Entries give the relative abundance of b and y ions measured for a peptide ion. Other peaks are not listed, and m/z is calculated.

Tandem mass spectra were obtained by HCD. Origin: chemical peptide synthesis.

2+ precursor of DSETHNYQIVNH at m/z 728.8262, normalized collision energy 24
mz:156.077 ab:100.00 [y1]
mz:203.066 ab:4.00 [b2]
mz:270.120 ab:100.00 [y2]
mz:332.109 ab:6.00 [b3]
mz:369.188 ab:41.99 [y3]
mz:433.157 ab:7.00 [b4]
mz:482.272 ab:17.00 [y4]
mz:488.194 ab:6.00 [b8²⁺]
mz:512.752 ab:36.01 [y8²⁺]
mz:544.736 ab:7.00 [b9²⁺]
mz:563.275 ab:45.00 [y9²⁺]
mz:570.215 ab:22.00 [b5]
mz:594.270 ab:5.00 [b10²⁺]
mz:610.331 ab:11.00 [y5]
mz:627.797 ab:12.00 [y10²⁺]
mz:651.291 ab:2.00 [b11²⁺]
mz:671.313 ab:48.00 [y11²⁺]
mz:684.258 ab:22.00 [b6]
mz:773.394 ab:18.01 [y6]
mz:847.322 ab:18.01 [b7]
mz:887.437 ab:28.00 [y7]
mz:975.380 ab:28.00 [b8]
mz:1024.496 ab:15.00 [y8]
mz:1088.464 ab:37.99 [b9]
mz:1125.544 ab:4.00 [y9]
mz:1187.533 ab:43.99 [b10]
mz:1301.576 ab:27.00 [b11]

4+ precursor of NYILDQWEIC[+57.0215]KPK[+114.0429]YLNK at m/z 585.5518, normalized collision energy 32
mz:147.113 ab:22.00 [y1]
mz:261.156 ab:27.00 [y2]
mz:278.114 ab:60.01 [b2]
mz:374.240 ab:15.00 [y3]
mz:391.198 ab:74.02 [b3]
mz:426.573 ab:4.00 [y9³⁺]
mz:438.751 ab:7.00 [y6²⁺]
mz:502.798 ab:17.00 [y7²⁺]
mz:504.282 ab:15.00 [b4]
mz:537.303 ab:16.00 [y4]
mz:574.299 ab:13.00 [y12³⁺]
mz:582.813 ab:64.01 [y8²⁺]
mz:619.309 ab:10.00 [b5]
mz:639.355 ab:75.98 [y9²⁺]
mz:703.877 ab:73.00 [y10²⁺]
mz:796.916 ab:34.01 [y11²⁺]
mz:876.494 ab:100.00 [y6]
mz:918.459 ab:28.00 [y13²⁺]
mz:933.446 ab:5.00 [b7]
mz:975.001 ab:14.00 [y14²⁺]
mz:1004.589 ab:22.00 [y7]
mz:1164.619 ab:18.99 [y8]
mz:1277.703 ab:4.00 [y9]

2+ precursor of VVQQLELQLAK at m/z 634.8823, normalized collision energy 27
mz:147.113 ab:18.52 [y1]
mz:199.144 ab:61.13 [b2]
mz:218.150 ab:25.93 [y2]
mz:327.203 ab:46.29 [b3]
mz:331.234 ab:25.93 [y3]
mz:407.755 ab:7.41 [y7²⁺]
mz:455.261 ab:20.37 [b4]
mz:459.293 ab:33.33 [y4]
mz:471.785 ab:1.85 [y8²⁺]
mz:535.814 ab:72.22 [y9²⁺]
mz:568.345 ab:16.66 [b5]
mz:572.377 ab:51.86 [y5]
mz:585.348 ab:18.52 [y10²⁺]
mz:697.388 ab:9.26 [b6]
mz:701.419 ab:90.72 [y6]
mz:810.472 ab:5.55 [b7]
mz:814.503 ab:94.43 [y7]
mz:938.531 ab:5.55 [b8]
mz:942.562 ab:100.00 [y8]
mz:1051.615 ab:3.70 [b9]
mz:1070.620 ab:90.72 [y9]
mz:1169.689 ab:5.55 [y10]

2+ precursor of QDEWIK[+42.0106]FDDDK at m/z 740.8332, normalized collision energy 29
mz:147.113 ab:9.00 [y1]
mz:244.093 ab:16.00 [b2]
mz:262.140 ab:18.99 [y2]
mz:373.135 ab:21.00 [b3]
mz:377.167 ab:13.00 [y3]
mz:461.729 ab:4.00 [y7²⁺]
mz:492.194 ab:22.00 [y4]
mz:554.769 ab:5.00 [y8²⁺]
mz:559.215 ab:7.00 [b4]
mz:639.262 ab:54.98 [y5]
mz:672.299 ab:4.00 [b5]
mz:809.368 ab:100.00 [y6]
mz:842.404 ab:1.00 [b6]
mz:922.452 ab:52.00 [y7]
mz:1108.531 ab:29.00 [y8]
mz:1237.573 ab:17.00 [y9]
mz:1352.600 ab:8.00 [y10]

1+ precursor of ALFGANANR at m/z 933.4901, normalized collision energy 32
mz:175.119 ab:100.00 [y1]
mz:185.128 ab:18.01 [b2]
mz:289.162 ab:13.00 [y2]
mz:332.197 ab:8.00 [b3]
mz:360.199 ab:21.00 [y3]
mz:389.218 ab:18.99 [b4]
mz:460.255 ab:18.99 [b5]
mz:474.242 ab:10.00 [y4]
mz:545.279 ab:9.00 [y5]
mz:574.298 ab:18.99 [b6]
mz:602.300 ab:15.00 [y6]
mz:645.336 ab:36.01 [b7]

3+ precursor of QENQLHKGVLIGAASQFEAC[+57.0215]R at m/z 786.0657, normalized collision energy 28
mz:175.119 ab:11.27 [y1]
mz:258.108 ab:9.86 [b2]
mz:335.150 ab:5.63 [y2]
mz:372.151 ab:5.63 [b3]
mz:406.187 ab:16.91 [y3]
mz:517.773 ab:11.27 [b9²⁺]
mz:535.229 ab:18.31 [y4]
mz:574.315 ab:12.67 [b10²⁺]
mz:630.857 ab:7.04 [b11²⁺]
mz:659.367 ab:5.63 [b12²⁺]
mz:682.298 ab:39.43 [y5]
mz:694.886 ab:5.63 [b13²⁺]
mz:730.404 ab:4.23 [b14²⁺]
mz:750.353 ab:8.45 [b6]
mz:773.920 ab:5.63 [b15²⁺]
mz:803.922 ab:8.45 [y15²⁺]
mz:810.356 ab:21.13 [y6]
mz:837.950 ab:2.82 [b16²⁺]
mz:872.452 ab:7.04 [y16²⁺]
mz:897.388 ab:60.55 [y7]
mz:928.994 ab:4.23 [y17²⁺]
mz:968.425 ab:45.07 [y8]
mz:993.023 ab:4.23 [y18²⁺]
mz:1034.538 ab:5.63 [b9]
mz:1039.463 ab:25.34 [y9]
mz:1050.044 ab:7.04 [y19²⁺]
mz:1096.484 ab:100.00 [y10]
mz:1114.566 ab:5.63 [y20²⁺]
mz:1147.622 ab:2.82 [b10]
mz:1209.568 ab:29.57 [y11]
mz:1260.706 ab:2.82 [b11]
mz:1322.652 ab:12.67 [y12]
mz:1478.742 ab:4.23 [y14]